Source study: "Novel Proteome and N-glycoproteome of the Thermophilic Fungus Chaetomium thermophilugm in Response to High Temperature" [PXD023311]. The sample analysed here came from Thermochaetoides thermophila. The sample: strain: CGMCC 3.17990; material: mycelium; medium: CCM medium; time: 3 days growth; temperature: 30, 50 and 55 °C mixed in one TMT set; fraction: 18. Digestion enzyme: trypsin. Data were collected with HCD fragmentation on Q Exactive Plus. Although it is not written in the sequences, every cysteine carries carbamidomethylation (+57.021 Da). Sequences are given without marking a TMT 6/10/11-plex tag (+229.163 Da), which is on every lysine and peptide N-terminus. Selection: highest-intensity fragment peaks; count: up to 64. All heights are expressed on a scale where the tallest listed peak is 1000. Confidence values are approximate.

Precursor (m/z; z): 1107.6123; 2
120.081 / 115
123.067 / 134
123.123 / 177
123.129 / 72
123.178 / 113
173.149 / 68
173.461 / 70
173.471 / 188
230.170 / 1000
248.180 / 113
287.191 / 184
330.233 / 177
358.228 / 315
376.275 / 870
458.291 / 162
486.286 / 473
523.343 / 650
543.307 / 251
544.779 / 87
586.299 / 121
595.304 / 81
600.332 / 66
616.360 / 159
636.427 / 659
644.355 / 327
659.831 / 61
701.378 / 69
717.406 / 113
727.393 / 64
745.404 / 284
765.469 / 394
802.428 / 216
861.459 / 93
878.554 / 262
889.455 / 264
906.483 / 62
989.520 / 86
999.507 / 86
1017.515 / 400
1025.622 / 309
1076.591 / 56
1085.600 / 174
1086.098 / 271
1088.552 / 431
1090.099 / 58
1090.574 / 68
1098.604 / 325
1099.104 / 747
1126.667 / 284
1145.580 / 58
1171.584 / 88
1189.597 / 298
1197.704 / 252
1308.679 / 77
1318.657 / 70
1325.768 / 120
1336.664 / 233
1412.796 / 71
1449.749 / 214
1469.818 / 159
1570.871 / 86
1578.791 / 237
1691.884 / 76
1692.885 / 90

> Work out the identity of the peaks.
y1 at 376.275; y2 at 523.343; y3 at 636.427; y4 at 765.469; y5 at 878.554; y6 at 1025.622; y7 at 1126.667; y8 at 1197.704; y9 at 1325.768; y10 at 1412.796; y11 at 1469.818; y12 at 1570.871; b1 at 287.191; b2 at 358.228; b3 at 486.286; b4 at 543.307; b5 at 644.355; b6 at 745.404; b7 at 802.428; b8 at 889.455; b9 at 1017.515; b10 at 1088.552; b11 at 1189.597; b12 at 1336.664; b13 at 1449.749; b14 at 1578.791; b15 at 1691.884; b6-H2O at 727.393; b9-H2O at 999.507; b11-H2O at 1171.584; b12-H2O at 1318.657; a2 at 330.233; a3 at 458.291; a5 at 616.360; a6 at 717.406; a8 at 861.459; a9 at 989.520; a12 at 1308.679; p-H2O(2+) at 1098.604; p-NH3(2+) at 1099.104; F immonium at 120.081; whole tag at 230.170; b15+i at 1692.885

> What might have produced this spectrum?
GAQGTTGSQATFLELFK
Chance of being right: 0.99